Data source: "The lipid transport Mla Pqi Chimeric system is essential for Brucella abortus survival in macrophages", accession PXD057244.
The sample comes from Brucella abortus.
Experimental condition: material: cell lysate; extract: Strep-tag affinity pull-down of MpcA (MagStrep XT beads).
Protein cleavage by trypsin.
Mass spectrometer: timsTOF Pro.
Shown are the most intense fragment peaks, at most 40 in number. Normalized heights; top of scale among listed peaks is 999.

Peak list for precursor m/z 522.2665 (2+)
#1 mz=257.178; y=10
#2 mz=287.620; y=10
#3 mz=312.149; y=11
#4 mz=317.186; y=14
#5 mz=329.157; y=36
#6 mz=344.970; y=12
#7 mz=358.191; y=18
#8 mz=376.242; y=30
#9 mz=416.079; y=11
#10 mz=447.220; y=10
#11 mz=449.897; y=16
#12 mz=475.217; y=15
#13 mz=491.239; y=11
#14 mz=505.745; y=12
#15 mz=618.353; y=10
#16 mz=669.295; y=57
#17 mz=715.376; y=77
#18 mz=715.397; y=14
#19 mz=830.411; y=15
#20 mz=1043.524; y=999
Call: GRDPQDVTR
Est. probability: 0.90
Elemental formula: C41H70N16O16; Calculated monoisotopic mass: 1042.5156 Da; Mass error: +2.8 ppm; Cleavages seen: 3 of 8; Protein: Carboxyl-terminal protease (BruAb1_1816, Q57B53); Location: 268-276; Taxon: Brucella abortus
Fragment assignments: 715.376 [y6] | 358.191 [y6^2] | 830.411 [y7] | 329.157 [b3] | 669.295 [b6] | 1043.524 [prec]